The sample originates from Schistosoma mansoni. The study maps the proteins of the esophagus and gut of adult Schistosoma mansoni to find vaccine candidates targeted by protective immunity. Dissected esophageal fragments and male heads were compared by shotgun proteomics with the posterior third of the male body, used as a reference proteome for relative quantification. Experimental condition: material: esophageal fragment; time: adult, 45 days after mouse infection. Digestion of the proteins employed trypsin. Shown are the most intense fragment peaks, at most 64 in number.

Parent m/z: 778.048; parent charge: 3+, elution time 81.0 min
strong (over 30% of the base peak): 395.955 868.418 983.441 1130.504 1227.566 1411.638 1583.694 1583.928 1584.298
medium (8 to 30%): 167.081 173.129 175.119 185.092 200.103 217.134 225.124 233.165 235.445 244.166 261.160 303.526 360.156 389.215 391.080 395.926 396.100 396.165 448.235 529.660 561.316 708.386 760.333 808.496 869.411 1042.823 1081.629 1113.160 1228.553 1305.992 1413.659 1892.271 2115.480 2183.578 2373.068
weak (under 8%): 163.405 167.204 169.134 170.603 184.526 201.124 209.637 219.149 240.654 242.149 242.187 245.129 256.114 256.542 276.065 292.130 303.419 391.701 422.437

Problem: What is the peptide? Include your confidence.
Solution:
#1 FIQYAAGAVPSPFDC(cam)FLC(cam)LR - 99%

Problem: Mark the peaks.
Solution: 175.12 y1, 448.24 y3, 561.32 y4, 708.39 y5, 868.42 y6, 983.44 y7, 1130.50 y8, 1227.57 y9, 1411.64 y11, 261.16 b2, 389.22 b3, 233.17 a2, 200.10 int(AAG), 360.16 int(PFD)

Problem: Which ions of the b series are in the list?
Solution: b2 and b3.

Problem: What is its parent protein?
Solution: cystathionine gamma-lyase (A0A5K4EHM9), residues 252 to 271; it is shared, with other genes numbering 1.

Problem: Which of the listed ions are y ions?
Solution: y1, y3, y4, y5, y6, y7, y8, y9 and y11.